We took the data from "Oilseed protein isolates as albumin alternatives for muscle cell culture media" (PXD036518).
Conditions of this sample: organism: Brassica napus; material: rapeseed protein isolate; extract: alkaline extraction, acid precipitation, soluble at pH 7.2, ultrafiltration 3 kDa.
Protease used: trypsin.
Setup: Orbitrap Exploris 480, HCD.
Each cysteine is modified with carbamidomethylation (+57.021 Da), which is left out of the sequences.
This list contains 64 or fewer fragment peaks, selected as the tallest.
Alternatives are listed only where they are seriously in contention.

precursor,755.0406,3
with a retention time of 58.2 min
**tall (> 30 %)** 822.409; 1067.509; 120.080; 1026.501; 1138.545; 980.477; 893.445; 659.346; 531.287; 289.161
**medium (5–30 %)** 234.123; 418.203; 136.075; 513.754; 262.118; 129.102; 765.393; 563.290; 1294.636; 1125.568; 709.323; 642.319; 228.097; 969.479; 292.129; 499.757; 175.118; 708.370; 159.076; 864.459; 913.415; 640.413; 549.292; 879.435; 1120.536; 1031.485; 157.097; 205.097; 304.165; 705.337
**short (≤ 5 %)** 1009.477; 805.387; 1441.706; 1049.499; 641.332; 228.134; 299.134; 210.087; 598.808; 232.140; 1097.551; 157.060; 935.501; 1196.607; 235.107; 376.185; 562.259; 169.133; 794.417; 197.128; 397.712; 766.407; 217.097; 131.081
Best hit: NFGKDFIFGVASSAYQIEGGR, 50%; NFGKDFLFGVASSAYQIEGGR, 50%
These differ only by I and L, which have the same mass.
What each peak is for the leading candidate:
- 120.080: imm. F
- 129.102: int. GV-CO
- 131.081: int. AS-CO
- 136.075: imm. Y
- 157.097: int. GV
- 159.076: int. AS
- 175.118: y1
- 205.097: int. FG
- 228.134: int. GVA
- 232.140: y2
- 234.123: a2
- 235.107: int. AY
- 262.118: b2
- 289.161: y3
- 292.129: int. YQ
- 304.165: int. FGV
- 376.185: int. DFI
- 418.203: y4
- 513.754: b9 2+
- 531.287: y5
- 562.259: b5
- 563.290: b10 2+
- 598.808: b11 2+
- 641.332: y6-H2O
- 642.319: b12 2+
- 659.346: y6
- 709.323: b6
- 794.417: a7
- 805.387: b7-NH3
- 822.409: b7
- 893.445: y8
- 969.479: b8
- 980.477: y9
- 1009.477: b9-NH3
- 1026.501: b9
- 1049.499: y10-H2O
- 1067.509: y10
- 1120.536: y11-H2O
- 1125.568: b10
- 1138.545: y11
- 1196.607: b11
- 1294.636: y13
- 1441.706: b14